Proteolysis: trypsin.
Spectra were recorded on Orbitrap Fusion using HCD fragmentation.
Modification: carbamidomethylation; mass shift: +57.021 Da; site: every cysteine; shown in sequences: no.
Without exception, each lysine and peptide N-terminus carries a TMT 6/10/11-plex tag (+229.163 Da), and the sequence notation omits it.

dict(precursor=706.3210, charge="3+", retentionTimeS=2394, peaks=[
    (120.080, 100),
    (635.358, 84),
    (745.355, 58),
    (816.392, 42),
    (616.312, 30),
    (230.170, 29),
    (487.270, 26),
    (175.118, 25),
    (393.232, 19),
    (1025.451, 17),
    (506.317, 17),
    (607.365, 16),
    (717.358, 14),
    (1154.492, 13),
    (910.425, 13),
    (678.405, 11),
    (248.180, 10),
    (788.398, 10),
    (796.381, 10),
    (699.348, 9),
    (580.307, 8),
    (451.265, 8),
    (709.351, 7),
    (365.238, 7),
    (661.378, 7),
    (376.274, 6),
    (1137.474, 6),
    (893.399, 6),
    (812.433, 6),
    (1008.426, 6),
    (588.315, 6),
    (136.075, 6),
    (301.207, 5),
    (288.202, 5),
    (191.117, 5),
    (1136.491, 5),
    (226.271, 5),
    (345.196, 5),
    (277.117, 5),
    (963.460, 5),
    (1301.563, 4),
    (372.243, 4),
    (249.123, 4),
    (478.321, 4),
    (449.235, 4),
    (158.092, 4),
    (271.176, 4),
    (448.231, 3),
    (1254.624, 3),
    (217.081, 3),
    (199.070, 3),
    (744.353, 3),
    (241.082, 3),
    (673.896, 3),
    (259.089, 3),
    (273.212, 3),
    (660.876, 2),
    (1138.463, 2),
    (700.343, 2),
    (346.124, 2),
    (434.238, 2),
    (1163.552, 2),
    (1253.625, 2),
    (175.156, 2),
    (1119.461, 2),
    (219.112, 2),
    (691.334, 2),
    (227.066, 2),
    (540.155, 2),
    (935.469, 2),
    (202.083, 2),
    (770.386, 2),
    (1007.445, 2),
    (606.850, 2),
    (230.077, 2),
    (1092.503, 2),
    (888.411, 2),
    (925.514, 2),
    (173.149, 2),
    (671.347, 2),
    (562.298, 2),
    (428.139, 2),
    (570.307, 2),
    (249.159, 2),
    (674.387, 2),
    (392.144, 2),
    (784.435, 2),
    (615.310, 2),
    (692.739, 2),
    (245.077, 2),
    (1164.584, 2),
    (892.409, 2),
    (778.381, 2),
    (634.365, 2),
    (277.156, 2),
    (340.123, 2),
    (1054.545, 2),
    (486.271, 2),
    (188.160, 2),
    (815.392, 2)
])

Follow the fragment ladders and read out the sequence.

Neutral mass 2115.941 Da (precursor m/z 706.3210, 3+).

From the C-terminus, the y series, with water plus one proton (19.018) as its origin:
y1 175.118: +156.100 = R
y2 288.202: +113.084 = L/I
y3 451.265: +163.063 = Y
y4 580.307: +129.042 = E
y5 709.351: +129.044 = E
y6 796.381: +87.030 = S
y7 910.425: +114.044 = N
y8 1025.451: +115.026 = D
y9 1154.492: +129.041 = E
y10 1301.563: +147.071 = F
Whole peptide (MH+) minus the last y ion: 815.39 = unidentified residues

The b ions, taken from the N-terminus, build up from a proton (1.007):
b1 301.207: +300.200 = A with the terminal +229.16
b2 372.243: +71.036 = A
b3 487.270: +115.027 = D
b4 616.312: +129.042 = E
b5 745.355: +129.043 = E
b6 816.392: +71.037 = A
b7 963.460: +147.068 = F
b8 1092.503: +129.043 = E

Matched to AADEEAFEDNSEEYIR, 2115.944 Da calc. Telling L from I takes more than these masses.

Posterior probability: 99%
Marked peaks:
175.118 → y1 +R
288.202 → y2 +I
451.265 → y3 +Y
580.307 → y4 +E
709.351 → y5 +E
796.381 → y6 +S
910.425 → y7 +N
1025.451 → y8 +D
1154.492 → y9 +E
1301.563 → y10 +F
301.207 → b1 +A
372.243 → b2 +A
487.270 → b3 +D
616.312 → b4 +E
745.355 → b5 +E
816.392 → b6 +A
963.460 → b7 +F
1092.503 → b8 +E
158.092 → y1-NH3
271.176 → y2-NH3
434.238 → y3-NH3
562.298 → y4-H2O
691.334 → y5-H2O
892.409 → y7-H2O
893.399 → y7-NH3
1007.445 → y8-H2O
1008.426 → y8-NH3
1136.491 → y9-H2O
1137.474 → y9-NH3
273.212 → a1
588.315 → a4
717.358 → a5
788.398 → a6
935.469 → a7
191.117 → int(AF-CO)
199.070 → int(SE-H2O)
202.083 → int(NS)
217.081 → int(SE)
219.112 → int(AF)
227.066 → int(DE-H2O)
230.077 → int(DN)
241.082 → int(EE-H2O)
245.077 → int(DE)
249.123 → int(FE-CO)
249.159 → int(YI-CO)
259.089 → int(EE)
277.117 → int(FE)
277.156 → int(YI)
346.124 → int(SEE)
392.144 → int(FED)
120.080 → imm(F)
136.075 → imm(Y)
230.170 → intact tag